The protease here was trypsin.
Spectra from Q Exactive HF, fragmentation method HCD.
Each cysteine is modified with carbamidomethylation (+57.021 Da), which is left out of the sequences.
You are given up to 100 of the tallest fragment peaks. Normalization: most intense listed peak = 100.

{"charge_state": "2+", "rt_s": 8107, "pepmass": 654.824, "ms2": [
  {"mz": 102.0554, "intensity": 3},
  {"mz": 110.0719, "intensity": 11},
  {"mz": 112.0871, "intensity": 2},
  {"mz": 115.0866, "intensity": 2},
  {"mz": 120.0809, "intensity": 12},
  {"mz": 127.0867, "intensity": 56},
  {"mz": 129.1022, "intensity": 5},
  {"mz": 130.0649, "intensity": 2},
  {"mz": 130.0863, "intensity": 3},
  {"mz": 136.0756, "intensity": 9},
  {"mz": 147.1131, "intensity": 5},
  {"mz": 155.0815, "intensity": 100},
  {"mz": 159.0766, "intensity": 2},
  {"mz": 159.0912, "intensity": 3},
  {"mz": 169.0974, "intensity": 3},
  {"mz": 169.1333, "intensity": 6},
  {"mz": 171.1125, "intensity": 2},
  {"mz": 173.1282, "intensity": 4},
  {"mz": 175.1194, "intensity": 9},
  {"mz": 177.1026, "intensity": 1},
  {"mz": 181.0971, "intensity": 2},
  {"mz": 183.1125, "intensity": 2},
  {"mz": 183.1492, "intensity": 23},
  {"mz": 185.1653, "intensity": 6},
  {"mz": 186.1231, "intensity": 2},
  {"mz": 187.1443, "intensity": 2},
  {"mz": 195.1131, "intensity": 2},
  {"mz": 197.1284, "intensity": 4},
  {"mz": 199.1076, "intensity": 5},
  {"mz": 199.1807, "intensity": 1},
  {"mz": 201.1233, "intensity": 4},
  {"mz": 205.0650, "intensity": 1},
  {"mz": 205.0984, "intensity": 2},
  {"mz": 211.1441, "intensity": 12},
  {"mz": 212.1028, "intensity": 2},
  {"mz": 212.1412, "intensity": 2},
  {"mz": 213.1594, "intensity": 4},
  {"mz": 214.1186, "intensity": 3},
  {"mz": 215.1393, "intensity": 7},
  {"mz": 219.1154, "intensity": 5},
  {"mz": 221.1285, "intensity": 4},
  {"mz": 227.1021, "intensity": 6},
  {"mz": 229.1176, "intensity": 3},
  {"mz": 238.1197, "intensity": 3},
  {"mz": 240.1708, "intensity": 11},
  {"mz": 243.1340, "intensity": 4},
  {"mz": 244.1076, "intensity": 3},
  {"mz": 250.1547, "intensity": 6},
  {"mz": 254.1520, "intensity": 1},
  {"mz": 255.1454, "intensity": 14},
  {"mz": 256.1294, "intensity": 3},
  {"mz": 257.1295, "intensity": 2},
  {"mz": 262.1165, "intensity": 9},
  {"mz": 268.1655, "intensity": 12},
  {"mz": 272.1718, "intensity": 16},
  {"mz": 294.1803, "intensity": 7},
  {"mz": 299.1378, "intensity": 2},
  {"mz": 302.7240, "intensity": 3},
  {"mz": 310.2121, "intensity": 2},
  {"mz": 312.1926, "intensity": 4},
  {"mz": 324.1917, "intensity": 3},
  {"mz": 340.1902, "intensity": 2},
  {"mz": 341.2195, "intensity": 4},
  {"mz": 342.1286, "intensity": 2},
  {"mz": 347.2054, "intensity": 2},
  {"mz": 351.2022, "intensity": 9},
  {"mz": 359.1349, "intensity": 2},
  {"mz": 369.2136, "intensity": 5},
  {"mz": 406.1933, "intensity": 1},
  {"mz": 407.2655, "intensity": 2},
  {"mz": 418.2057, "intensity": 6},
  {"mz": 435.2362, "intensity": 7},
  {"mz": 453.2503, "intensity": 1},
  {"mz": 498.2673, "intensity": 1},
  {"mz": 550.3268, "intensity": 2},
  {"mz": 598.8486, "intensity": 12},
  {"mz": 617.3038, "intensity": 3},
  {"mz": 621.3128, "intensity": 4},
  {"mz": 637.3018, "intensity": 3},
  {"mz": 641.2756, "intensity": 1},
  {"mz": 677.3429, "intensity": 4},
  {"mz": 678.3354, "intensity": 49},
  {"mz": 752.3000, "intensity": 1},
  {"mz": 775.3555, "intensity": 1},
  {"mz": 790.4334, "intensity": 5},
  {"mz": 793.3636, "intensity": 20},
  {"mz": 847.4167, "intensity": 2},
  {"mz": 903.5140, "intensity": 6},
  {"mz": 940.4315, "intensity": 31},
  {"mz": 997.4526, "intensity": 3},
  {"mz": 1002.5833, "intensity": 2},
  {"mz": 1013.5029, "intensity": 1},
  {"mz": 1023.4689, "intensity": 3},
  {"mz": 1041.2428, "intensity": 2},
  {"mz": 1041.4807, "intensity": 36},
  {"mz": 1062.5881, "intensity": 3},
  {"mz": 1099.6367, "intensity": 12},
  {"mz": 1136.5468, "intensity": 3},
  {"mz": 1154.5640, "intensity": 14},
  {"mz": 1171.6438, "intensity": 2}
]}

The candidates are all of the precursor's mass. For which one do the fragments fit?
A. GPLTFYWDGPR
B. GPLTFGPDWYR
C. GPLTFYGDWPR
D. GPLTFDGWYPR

D, GPLTFDGWYPR.

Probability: 0.99
Annotation:
112.0871 → immonium R-NH3
120.0809 → immonium F
127.0867 → a_2
136.0756 → immonium Y
155.0815 → b_2
159.0912 → immonium W
175.1194 → y_1
187.1443 → internal-LT-CO
197.1284 → internal-LT-H2O
215.1393 → internal-LT
240.1708 → a_3
244.1076 → internal-GW
250.1547 → b_3-H2O
255.1454 → y_2-NH3
268.1655 → b_3
272.1718 → y_2
294.1803 → internal-PLT-H2O
312.1926 → internal-PLT
341.2195 → a_4
351.2022 → b_4-H2O
359.1349 → internal-DGW
369.2136 → b_4
418.2057 → y_3-NH3
435.2362 → y_3
498.2673 → b_5-H2O
617.3038 → y_10-H2O^2
621.3128 → y_4
678.3354 → y_5
775.3555 → y_6-H2O
793.3636 → y_6
940.4315 → y_7
1023.4689 → y_8-H2O
1041.4807 → y_8
1136.5468 → y_9-H2O
1154.5640 → y_9
Looks chimeric with: LPPVLLGTLGSDK (2+, m/z 655.39): y_1 147.1131, b_2 211.1441, y_4 406.1933, b_4 407.2655, y_7 677.3429, y_8 790.4334, y_9 903.5140, y_10 1002.5833, y_11 1099.6367